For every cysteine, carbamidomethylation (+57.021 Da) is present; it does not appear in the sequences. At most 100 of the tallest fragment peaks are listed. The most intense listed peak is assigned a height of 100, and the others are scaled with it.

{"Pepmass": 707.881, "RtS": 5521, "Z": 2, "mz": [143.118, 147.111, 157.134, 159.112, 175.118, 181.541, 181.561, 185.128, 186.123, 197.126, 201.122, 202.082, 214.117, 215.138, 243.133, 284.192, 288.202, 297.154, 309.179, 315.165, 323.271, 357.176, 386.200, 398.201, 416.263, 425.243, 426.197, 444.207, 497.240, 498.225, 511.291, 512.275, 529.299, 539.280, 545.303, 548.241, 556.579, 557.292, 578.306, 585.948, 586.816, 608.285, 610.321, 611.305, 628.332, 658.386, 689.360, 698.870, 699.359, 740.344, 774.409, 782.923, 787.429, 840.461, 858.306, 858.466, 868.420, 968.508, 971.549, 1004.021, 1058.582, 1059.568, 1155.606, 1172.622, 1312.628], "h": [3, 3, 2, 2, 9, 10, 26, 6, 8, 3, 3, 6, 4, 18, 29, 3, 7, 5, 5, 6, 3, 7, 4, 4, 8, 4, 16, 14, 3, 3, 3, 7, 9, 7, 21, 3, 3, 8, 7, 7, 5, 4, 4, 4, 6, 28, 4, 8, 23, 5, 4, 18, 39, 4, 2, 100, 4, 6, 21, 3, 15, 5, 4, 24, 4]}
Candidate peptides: {"LENSLAELEQLR": "99%"}
Molecular formula: C60H103N17O22; Calculated mass: 1413.7464 Da; Bonds covered: 10 of 11; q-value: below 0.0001; Source protein: Nucleoprotein TPR (Tpr, F6ZDS4); Position in protein: 657-668; Protein's organism: Mus musculus
Peaks accounted for:
LA-CO internal: 157.13
y1: 175.12
LA internal: 185.13
SL internal: 201.12
NS internal: 202.08
a2: 215.14
b2: 243.13
y2: 288.20
NSL-H2O internal: 297.15
NSL internal: 315.17
b3: 357.18
NSLA internal: 386.20
y3: 416.26
b4-H2O: 426.20
b4: 444.21
a5: 529.30
b5-H2O: 539.28
y4: 545.30
b5: 557.29
y10-NH3++: 578.31
y10++: 586.82
b6-H2O: 610.32
b6-NH3: 611.31
b6: 628.33
y5: 658.39
p-H2O++: 698.87
p-NH3++: 699.36
b7-NH3: 740.34
y6: 787.43
y7-H2O: 840.46
y7: 858.47
y8: 971.55
y9: 1058.58
y10-NH3: 1155.61
y10: 1172.62

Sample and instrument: Derived from Mus musculus. Sample conditions: strain: immortalized bone-marrow-derived macrophages (iBMDM); material: cells; genotype: wild type; treatment: Pam3CSK4 priming then transfected Kdo2-lipid A (double stimulation); time: 6 h priming then 24 h transfection. For digestion, trypsin was used. MS instrument: LTQ Orbitrap Elite | fragmentation: HCD.